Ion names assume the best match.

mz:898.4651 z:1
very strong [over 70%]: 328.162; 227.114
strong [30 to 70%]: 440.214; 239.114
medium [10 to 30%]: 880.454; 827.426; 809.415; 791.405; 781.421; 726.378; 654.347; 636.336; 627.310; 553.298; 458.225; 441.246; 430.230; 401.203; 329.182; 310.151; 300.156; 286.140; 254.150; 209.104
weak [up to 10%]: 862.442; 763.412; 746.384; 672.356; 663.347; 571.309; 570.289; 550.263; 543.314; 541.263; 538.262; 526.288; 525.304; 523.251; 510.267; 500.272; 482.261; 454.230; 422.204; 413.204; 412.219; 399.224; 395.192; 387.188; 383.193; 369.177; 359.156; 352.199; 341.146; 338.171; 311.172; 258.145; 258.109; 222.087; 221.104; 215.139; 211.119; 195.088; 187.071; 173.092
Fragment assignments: 227.114 is y2; 328.162 is y3; 441.246 is y4; 570.289 is y5; 627.310 is y6; 726.378 is y7; 827.426 is y8; 173.092 is b2; 329.182 is b4; 458.225 is b5; 571.309 is b6; 672.356 is b7; 809.415 is b8; 209.104 is y2-H2O; 310.151 is y3-H2O; 311.172 is b4-H2O; 440.214 is b5-H2O; 553.298 is b6-H2O; 654.347 is b7-H2O; 791.405 is b8-H2O; 430.230 is a5; 543.314 is a6; 781.421 is a8; 880.454 is parent-H2O; 187.071 is internal GE; 211.119 is internal TH-CO; 215.139 is internal IT; 221.104 is internal TH-H2O; 239.114 is internal TH; 258.145 is internal TVG; 286.140 is internal VGE; 300.156 is internal GEI; 352.199 is internal ITH; 387.188 is internal TVGE; 399.224 is internal VGEI; 401.203 is internal GEIT
Match: ATVGEITHA (99%)
Chemical formula: C38H63N11O14
Theoretical neutral mass: 897.4556 Da
Intensity explained: 76%
Species: Homo sapiens

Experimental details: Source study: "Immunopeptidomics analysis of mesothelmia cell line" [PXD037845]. Biological source: Homo sapiens. Which protease was used? None; the peptides were measured undigested. Instrument: Orbitrap Fusion.